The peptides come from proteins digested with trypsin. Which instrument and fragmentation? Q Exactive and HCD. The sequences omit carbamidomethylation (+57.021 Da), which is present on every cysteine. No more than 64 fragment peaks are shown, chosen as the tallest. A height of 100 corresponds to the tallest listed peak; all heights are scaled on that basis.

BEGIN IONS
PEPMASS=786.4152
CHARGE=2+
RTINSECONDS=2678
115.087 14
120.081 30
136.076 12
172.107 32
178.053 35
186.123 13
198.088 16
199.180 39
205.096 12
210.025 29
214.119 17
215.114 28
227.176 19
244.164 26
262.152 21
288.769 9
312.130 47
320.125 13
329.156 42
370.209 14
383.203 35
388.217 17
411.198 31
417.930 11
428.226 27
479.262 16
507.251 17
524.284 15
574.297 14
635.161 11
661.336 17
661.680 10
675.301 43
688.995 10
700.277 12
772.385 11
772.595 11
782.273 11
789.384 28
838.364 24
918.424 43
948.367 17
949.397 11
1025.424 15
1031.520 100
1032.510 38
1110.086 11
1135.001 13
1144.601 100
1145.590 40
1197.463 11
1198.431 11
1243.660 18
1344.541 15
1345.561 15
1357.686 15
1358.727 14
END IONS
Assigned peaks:
| m/z | ion |
|---|---|
| 186.12 | internal NV-CO |
| 198.09 | b2-NH3 |
| 199.18 | internal IL-CO |
| 214.12 | internal NV |
| 215.11 | b2 |
| 227.18 | internal IL |
| 244.16 | y2 |
| 312.13 | b3-NH3 |
| 329.16 | b3 |
| 370.21 | y4-H2O |
| 388.22 | y4 |
| 411.20 | b4-NH3 |
| 428.23 | b4 |
| 507.25 | y9-H2O^2 |
| 524.28 | b5-NH3 |
| 574.30 | y5 |
| 661.34 | y6 |
| 789.38 | y7 |
| 918.42 | y8 |
| 1031.52 | y9 |
| 1144.60 | y10 |
| 1243.66 | y11 |
| 1357.69 | y12 |
Likeliest peptide: GR[+0.9840]NVILEQSWGSPK
Certainty: 90%
Mods: citrullination on R2 | Elemental formula: C69H110N20O22 | Theoretical neutral mass: 1570.8104 Da | Precursor mass error: +3.5 ppm | Intensity explained: 53% | Cleavages seen: 10 of 13 | Stretches of unproven order: G1-R2, G11-S12, P13-K14